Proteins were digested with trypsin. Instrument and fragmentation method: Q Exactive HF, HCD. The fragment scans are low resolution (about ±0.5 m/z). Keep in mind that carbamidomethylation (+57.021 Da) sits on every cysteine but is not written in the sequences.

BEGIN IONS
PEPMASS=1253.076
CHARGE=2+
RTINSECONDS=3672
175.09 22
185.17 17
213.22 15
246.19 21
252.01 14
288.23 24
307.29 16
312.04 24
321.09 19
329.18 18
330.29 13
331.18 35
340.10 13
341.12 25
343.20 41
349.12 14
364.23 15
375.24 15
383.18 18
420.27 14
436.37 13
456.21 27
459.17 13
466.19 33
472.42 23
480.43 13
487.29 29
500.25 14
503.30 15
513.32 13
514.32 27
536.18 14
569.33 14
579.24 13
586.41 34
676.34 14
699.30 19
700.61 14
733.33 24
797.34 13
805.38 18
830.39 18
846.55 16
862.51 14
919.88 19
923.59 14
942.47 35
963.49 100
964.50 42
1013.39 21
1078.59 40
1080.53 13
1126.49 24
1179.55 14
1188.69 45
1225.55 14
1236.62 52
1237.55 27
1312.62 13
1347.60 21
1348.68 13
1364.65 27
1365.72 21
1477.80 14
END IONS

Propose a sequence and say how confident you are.
CIGAGYVGGPTCSVIAHMCPEIR, 99%

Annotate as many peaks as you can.
* 175.09 = y1 +R
* 288.23 = y2 +I
* 514.32 = y4 +PE
* 805.38 = y6 +MC
* 942.47 = y7 +H
* 1013.39 = y8 +A
* 1126.49 = y9 +I
* 1225.55 = y10 +V
* 1312.62 = y11 +S
* 331.18 = b3 +CIG
* 459.17 = b5 +AG
* 246.19 = a2

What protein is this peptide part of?
UDP-glucose 6-dehydrogenase (UGDH, O60701), residues 9 to 31.

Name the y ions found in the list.
y1, y2, y4, y6, y7, y8, y9, y10 and y11.

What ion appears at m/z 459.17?
At m/z 459.17: b5, corresponding to the first 5 residues (CIGAG), charge 1+.

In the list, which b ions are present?
b3 and b5.